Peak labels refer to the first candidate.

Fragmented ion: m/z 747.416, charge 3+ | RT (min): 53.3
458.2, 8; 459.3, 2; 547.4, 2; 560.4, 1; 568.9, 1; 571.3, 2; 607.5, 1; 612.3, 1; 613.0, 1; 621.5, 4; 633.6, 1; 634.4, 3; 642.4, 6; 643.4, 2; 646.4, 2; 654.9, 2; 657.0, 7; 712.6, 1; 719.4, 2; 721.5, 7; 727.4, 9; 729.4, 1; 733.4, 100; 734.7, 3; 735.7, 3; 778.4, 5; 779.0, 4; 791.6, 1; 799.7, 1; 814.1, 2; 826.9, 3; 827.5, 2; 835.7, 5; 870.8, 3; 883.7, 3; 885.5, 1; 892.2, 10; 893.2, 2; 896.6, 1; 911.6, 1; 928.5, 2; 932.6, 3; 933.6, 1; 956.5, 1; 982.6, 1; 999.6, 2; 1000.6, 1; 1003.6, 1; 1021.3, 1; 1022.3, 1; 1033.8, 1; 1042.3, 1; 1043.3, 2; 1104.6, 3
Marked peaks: y(4) at 458.2, y(4) isotope at 459.3, b(9)^2 at 621.5, y(6) at 642.4, y(6) isotope at 643.4, b(10)^2 at 657.0, b(11)^2 at 721.5, b(13)^2 at 835.7, b(14)^2 at 892.2, b(6) at 932.6, b(6) isotope at 933.6, y(9) at 999.6, y(9) isotope at 1000.6, b(8) at 1104.6
Best hit: [TMTpro]-IQTGLDATHAER[Deamidated]AIPVSR
How sure: fairly high
Also possible: nothing close
Cleavages seen: 8 of 17
From protein: Alpha-crystallin A chain (CRYAA, P02489)
Residues: 146-163
Protein's organism: Homo sapiens
Measured neutral mass: 2239.226 Da
Order taken from the database: I1-D6, A7-T8, P15-R18

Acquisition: Sampled organism(s): Homo sapiens. Peptides were produced with trypsin as the protease. Tandem mass spectra were obtained on Orbitrap Eclipse by means of CID fragmentation. Low-resolution MS/MS; allow 0.5 m/z on fragment masses.